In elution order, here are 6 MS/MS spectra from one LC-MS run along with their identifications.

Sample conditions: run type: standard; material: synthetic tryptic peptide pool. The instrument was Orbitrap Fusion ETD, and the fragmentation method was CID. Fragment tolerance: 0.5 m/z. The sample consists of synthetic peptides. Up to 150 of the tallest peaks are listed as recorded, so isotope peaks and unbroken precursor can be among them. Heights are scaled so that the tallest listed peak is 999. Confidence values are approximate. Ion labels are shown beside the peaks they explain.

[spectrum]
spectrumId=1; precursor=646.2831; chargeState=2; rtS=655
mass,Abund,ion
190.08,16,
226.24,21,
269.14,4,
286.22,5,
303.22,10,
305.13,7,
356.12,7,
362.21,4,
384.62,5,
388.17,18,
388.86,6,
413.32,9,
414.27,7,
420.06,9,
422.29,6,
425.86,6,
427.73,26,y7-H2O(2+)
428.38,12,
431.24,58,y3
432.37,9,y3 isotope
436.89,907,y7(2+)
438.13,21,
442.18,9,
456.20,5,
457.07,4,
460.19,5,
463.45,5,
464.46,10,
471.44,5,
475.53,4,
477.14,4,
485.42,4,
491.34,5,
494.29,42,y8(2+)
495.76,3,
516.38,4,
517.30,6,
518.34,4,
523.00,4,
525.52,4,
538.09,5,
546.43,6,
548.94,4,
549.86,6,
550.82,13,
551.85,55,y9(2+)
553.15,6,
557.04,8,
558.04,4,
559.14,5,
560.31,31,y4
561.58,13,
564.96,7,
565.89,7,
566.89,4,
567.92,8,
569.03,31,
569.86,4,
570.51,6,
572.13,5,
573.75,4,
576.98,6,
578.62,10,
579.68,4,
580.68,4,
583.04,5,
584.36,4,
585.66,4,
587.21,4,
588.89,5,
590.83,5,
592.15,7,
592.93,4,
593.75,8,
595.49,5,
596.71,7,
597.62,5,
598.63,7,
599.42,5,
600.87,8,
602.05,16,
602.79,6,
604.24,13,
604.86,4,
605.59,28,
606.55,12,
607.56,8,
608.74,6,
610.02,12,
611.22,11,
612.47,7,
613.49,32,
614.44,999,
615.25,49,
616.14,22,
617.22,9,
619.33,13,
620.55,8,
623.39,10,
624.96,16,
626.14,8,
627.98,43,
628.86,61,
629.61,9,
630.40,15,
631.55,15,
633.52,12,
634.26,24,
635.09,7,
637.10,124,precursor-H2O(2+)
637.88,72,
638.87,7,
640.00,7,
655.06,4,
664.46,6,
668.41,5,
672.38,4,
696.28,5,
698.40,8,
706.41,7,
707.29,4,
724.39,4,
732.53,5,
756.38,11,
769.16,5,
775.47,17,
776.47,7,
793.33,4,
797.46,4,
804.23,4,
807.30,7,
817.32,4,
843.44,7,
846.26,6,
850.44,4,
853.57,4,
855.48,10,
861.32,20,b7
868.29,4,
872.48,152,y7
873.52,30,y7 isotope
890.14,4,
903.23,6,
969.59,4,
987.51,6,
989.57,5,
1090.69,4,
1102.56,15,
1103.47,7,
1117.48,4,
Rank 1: [+42.0106]-M[+15.9949]DDPKSEQQR
Conf.: 99%
Mass error: +0.5 ppm | Precursor neutral mass: 1290.552 Da

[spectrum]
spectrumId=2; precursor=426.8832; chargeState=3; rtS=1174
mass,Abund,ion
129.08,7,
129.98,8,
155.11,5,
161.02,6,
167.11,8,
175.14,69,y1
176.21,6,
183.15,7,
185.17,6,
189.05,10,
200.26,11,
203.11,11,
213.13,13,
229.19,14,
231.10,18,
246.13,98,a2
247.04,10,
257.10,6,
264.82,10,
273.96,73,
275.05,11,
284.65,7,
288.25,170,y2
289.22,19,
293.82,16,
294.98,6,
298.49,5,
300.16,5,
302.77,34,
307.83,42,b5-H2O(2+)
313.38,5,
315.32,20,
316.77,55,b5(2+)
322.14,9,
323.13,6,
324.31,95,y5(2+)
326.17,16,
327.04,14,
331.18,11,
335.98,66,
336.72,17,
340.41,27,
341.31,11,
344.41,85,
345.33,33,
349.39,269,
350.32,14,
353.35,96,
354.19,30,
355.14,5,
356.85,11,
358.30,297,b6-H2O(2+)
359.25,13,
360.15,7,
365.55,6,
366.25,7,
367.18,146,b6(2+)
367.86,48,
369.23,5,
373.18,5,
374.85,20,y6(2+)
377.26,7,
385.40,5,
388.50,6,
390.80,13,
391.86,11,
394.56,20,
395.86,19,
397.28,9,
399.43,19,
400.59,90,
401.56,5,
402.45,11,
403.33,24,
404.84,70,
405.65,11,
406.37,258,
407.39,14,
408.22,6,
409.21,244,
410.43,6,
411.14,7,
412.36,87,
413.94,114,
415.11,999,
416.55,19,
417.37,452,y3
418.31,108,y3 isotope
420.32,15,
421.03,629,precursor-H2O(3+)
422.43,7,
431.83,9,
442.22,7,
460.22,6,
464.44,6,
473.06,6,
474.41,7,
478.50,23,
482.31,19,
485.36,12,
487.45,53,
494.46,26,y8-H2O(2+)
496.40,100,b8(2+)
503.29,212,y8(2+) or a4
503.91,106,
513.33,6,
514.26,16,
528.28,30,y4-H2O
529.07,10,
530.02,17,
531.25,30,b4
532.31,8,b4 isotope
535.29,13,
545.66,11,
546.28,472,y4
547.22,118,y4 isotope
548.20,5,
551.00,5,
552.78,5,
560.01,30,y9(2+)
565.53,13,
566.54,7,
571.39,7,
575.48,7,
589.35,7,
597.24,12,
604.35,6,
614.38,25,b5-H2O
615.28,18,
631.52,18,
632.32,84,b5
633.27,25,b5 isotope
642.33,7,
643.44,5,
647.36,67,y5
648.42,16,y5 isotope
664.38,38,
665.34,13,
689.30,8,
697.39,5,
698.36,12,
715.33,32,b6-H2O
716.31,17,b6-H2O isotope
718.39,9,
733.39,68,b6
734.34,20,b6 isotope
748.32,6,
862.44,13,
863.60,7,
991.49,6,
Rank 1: C[+57.0215]LKETTEEIR
Conf.: 99%
Mass error: -0.6 ppm | Precursor neutral mass: 1277.628 Da

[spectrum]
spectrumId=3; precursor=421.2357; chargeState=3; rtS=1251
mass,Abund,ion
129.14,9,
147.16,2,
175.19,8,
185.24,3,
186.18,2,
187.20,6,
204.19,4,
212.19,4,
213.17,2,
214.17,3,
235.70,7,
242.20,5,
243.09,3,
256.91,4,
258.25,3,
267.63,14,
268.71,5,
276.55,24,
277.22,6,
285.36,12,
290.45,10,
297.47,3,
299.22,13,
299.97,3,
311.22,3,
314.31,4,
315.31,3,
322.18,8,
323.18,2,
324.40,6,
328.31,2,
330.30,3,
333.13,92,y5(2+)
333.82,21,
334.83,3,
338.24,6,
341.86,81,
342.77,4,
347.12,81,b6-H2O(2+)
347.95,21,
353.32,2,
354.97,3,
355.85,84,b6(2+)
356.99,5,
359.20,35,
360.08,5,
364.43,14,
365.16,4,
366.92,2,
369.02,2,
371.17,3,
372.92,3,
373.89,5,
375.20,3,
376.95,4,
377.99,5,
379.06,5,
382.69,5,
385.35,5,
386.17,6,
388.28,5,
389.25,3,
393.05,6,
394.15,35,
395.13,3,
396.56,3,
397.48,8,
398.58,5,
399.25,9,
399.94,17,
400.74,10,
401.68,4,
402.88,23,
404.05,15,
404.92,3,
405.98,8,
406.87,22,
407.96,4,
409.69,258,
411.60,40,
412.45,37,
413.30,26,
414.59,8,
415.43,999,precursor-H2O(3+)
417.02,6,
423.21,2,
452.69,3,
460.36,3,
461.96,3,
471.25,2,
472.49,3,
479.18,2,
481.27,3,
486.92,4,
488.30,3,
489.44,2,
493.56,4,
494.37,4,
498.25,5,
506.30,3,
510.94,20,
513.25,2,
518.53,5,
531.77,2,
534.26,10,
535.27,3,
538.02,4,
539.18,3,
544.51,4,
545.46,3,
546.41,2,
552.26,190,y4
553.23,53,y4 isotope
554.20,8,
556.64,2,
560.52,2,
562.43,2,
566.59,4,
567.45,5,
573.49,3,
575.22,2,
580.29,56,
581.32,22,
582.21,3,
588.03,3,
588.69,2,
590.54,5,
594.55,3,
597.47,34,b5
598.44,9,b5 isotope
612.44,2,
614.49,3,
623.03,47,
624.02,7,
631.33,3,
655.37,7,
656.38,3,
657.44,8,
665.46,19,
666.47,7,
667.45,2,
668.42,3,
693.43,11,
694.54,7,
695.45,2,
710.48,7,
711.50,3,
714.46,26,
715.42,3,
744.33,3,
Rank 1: QLKQVIETM[+15.9949]R
Conf.: 90%
Mass error: -0.6 ppm | Precursor neutral mass: 1260.685 Da

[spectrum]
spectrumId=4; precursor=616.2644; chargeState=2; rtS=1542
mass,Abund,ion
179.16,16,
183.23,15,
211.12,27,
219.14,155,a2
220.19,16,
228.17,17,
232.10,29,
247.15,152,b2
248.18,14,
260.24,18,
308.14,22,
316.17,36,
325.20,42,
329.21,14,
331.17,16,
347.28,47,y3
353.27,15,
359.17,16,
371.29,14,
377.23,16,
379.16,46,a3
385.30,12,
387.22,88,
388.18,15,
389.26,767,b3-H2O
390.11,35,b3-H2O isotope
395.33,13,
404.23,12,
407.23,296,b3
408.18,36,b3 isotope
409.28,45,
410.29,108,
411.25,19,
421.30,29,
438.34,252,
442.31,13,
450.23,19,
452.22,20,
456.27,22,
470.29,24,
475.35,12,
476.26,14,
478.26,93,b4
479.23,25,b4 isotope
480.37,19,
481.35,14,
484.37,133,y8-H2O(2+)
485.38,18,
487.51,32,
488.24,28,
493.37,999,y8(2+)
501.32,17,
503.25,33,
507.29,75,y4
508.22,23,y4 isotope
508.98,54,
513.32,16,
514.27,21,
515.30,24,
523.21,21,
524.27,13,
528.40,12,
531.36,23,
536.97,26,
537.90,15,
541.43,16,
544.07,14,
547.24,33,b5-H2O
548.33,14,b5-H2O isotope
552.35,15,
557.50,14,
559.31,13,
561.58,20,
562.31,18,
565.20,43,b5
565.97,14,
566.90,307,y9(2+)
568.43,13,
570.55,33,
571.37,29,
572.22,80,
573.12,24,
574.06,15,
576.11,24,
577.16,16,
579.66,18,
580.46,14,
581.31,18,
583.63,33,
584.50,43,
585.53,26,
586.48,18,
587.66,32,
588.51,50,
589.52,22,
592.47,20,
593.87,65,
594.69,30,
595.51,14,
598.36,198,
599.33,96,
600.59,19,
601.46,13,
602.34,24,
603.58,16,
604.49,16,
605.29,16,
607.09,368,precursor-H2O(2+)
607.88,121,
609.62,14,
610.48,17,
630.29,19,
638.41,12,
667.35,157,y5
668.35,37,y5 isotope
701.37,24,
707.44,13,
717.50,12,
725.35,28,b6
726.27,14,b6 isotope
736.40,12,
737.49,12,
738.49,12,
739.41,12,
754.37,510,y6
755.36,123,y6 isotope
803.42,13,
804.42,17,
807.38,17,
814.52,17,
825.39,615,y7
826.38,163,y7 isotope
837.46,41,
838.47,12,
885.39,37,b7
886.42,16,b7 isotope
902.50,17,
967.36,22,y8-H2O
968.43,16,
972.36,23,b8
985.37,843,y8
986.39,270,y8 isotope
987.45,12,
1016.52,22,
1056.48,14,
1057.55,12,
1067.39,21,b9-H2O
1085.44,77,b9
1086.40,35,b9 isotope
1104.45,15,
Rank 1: VFC[+57.0215]ASC[+57.0215]C[+57.0215]SLK
Conf.: 99%
Mass error: -4.3 ppm | Precursor neutral mass: 1230.514 Da

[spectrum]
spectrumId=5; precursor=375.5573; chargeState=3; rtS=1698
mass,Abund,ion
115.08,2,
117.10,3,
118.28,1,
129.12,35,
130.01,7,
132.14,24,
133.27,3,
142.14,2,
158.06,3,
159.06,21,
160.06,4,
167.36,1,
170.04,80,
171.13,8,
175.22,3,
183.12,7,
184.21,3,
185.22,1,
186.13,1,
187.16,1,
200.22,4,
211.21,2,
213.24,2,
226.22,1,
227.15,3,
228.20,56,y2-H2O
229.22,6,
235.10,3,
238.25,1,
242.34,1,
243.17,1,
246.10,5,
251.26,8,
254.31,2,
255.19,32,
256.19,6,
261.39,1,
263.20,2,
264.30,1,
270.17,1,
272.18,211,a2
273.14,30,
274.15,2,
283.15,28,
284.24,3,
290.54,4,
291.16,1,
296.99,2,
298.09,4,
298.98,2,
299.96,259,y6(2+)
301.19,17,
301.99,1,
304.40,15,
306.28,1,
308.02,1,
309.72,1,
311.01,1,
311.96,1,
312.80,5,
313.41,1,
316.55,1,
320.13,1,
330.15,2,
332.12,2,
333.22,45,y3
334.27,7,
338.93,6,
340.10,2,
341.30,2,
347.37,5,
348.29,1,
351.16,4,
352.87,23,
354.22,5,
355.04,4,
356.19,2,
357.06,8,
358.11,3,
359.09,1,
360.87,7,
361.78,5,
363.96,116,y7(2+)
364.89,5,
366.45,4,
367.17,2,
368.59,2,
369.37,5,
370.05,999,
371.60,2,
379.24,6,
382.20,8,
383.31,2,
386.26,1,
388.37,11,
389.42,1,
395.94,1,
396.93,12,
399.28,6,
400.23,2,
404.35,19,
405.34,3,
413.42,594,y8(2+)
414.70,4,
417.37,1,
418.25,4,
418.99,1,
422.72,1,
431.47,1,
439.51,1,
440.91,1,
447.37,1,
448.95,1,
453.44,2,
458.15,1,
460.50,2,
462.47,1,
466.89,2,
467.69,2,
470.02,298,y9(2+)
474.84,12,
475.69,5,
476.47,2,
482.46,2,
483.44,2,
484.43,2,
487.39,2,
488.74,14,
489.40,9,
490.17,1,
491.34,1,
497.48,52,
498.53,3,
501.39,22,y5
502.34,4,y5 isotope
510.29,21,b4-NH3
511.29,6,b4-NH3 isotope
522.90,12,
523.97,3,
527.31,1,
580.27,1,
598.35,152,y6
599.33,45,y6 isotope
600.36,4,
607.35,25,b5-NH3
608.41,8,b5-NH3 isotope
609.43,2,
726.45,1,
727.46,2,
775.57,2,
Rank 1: WIVKPPASAR
Conf.: 99%
Mass error: -0.1 ppm | Precursor neutral mass: 1123.650 Da

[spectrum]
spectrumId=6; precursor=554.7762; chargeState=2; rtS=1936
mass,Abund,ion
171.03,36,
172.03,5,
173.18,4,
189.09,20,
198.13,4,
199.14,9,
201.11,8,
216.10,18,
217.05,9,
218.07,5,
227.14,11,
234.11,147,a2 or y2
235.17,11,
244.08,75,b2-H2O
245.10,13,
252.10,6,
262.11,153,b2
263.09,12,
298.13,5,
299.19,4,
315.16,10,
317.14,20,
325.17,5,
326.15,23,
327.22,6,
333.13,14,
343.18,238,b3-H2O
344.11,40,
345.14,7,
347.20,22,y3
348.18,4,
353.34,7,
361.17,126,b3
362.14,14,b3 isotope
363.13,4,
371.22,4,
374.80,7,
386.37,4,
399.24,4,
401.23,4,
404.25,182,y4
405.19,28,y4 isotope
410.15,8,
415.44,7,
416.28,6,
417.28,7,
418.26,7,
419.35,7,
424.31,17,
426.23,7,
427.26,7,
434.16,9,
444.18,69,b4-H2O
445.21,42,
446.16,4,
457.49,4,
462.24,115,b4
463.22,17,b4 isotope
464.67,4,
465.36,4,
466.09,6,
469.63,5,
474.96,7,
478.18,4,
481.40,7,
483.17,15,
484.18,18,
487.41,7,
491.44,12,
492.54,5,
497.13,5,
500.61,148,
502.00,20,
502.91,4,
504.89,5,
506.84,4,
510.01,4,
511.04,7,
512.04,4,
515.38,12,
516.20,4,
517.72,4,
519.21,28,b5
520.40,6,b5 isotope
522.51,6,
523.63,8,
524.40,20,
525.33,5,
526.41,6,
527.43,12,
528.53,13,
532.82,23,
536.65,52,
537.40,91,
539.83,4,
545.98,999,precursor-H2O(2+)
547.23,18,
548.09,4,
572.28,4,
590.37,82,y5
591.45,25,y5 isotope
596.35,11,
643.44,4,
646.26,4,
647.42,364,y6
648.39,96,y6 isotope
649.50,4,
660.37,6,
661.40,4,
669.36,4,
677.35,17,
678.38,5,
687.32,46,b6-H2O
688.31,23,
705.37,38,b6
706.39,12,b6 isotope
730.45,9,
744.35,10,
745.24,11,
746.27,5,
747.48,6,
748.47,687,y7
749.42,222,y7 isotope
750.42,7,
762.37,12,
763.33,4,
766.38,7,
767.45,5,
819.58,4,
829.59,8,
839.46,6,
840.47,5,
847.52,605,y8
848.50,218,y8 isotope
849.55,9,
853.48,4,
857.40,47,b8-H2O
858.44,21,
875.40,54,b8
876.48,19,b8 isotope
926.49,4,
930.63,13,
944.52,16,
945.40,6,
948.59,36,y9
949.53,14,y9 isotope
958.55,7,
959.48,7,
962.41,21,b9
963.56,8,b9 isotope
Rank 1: C[+57.0215]TVTGWGLSK
Conf.: 99%
Mass error: -0.4 ppm | Precursor neutral mass: 1107.538 Da